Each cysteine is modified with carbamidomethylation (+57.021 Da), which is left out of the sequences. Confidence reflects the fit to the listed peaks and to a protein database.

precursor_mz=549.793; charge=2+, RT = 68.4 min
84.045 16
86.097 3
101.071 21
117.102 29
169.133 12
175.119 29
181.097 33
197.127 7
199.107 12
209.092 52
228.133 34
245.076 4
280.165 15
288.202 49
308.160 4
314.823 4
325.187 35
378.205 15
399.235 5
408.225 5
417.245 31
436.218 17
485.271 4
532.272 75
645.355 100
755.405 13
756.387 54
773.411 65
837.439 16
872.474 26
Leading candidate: EPVQLDEIR
ID confidence: 0.99
Modified residues: none; Chemical formula: C47H79N13O17; Calculated mass: 1097.5717 Da; Intensity explained: 87%; Cleavages seen: 8 of 8; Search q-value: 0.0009; Source protein: Uncharacterized protein (CHLRE_03g204500v5, A0A2K3DZ68); Residues: 714-722; Organism: Chlamydomonas reinhardtii; Neutral mass: 1097.571 Da
What each peak is: 84.045: imm(E-H2O) | 86.097: imm(L/I) | 101.071: imm(Q) | 169.133: internal PV-CO | 175.119: y1 | 197.127: internal PV | 199.107: a2 | 209.092: b2-H2O | 228.133: internal VQ | 245.076: internal DE | 288.202: y2 | 308.160: b3-H2O | 325.187: internal PVQ | 378.205: y6-H2O 2+ | 399.235: y3-H2O | 417.245: y3 | 436.218: b4-H2O | 485.271: y8 2+ | 532.272: y4 | 645.355: y5 | 755.405: y6-H2O | 756.387: y6-NH3 | 773.411: y6 | 872.474: y7

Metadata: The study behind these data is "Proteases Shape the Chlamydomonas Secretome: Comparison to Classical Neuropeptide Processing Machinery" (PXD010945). The sample was obtained from Chlamydomonas reinhardtii. Experimental condition: material: soluble secretome of mating gametes; extract: SDS-PAGE gel slice, tryptic digest. Proteins were proteolysed with trypsin. Recorded on Orbitrap Fusion.